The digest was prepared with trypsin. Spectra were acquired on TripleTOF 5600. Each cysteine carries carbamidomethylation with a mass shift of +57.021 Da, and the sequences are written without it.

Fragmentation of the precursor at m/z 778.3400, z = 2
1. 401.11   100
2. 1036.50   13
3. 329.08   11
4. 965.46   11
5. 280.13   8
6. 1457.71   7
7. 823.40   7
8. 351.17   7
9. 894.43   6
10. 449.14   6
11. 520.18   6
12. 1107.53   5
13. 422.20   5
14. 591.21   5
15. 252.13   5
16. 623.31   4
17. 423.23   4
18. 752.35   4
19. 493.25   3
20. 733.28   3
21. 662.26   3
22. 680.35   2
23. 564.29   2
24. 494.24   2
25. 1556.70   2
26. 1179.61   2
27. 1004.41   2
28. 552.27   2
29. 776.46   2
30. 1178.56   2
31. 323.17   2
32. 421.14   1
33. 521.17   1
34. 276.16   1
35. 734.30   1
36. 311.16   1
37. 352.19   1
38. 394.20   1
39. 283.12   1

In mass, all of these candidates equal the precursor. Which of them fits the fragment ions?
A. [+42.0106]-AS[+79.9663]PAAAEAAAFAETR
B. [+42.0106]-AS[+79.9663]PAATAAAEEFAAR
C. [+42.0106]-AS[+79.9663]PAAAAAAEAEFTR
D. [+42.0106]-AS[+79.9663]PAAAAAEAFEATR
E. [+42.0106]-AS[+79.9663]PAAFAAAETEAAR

Option C: [+42.0106]-AS[+79.9663]PAAAAAAEAEFTR.

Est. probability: 0.99
Peak annotations: [(276.16, "y2"), (280.13, "b3-H3PO4"), (351.17, "b4-H3PO4"), (422.20, "b5-H3PO4"), (423.23, "y3"), (449.14, "b4"), (493.25, "b6-H3PO4"), (520.18, "b5"), (552.27, "y4"), (591.21, "b6"), (623.31, "y5"), (662.26, "b7"), (733.28, "b8"), (752.35, "y6"), (823.40, "y7"), (894.43, "y8"), (965.46, "y9"), (1004.41, "b11"), (1036.50, "y10"), (1107.53, "y11"), (1178.56, "y12")]